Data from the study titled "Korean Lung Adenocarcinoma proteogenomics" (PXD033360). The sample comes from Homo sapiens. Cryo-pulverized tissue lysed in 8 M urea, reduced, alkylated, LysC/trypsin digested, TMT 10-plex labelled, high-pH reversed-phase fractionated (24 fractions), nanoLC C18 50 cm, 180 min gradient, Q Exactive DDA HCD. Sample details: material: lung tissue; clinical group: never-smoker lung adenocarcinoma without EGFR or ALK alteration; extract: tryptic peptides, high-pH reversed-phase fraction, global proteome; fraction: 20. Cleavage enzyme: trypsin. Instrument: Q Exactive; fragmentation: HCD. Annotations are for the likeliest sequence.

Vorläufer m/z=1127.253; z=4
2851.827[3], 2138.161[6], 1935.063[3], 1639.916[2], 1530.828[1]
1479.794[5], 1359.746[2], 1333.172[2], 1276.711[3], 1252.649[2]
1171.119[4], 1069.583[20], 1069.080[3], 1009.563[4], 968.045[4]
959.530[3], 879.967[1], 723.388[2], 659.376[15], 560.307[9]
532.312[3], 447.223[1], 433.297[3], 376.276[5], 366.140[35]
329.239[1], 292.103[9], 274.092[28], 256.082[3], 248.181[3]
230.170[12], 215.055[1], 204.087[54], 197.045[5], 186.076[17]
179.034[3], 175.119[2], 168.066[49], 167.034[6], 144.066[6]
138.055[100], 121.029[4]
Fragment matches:
ion	m/z
HexNAc fragment oxonium	138.055
HexNAc fragment oxonium	144.066
HexNAc-2H2O oxonium	168.066
HexNAc-H2O oxonium	186.076
HexNAc oxonium	204.087
whole tag	230.170
NeuAc-H2O oxonium	274.092
NeuAc oxonium	292.103
HexHexNAc oxonium	366.140
y1	376.276
b2	447.223
a3	532.312
b3	560.307
b4	659.376
Y0++	968.045
Y1++	1069.583
Y2++	1171.119
y9	1276.711
Y4++	1333.172
Y1	2138.161
Peptide call: (+229.16)-C(+57.02)GLVPVLAENYN(+2569.90)K(+229.16) as its M+1 isotope
Confidence: probable, 90%
Lower-ranked matches: none
Molecular formula: C179[13C]8H304N26[15N]2O95S | Theoretical neutral mass: 4503.9748 Da | Intensity explained: 86% | Bonds covered: 4 of 12 | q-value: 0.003 | Residues whose order the peaks leave open: C1-G2, P5-N12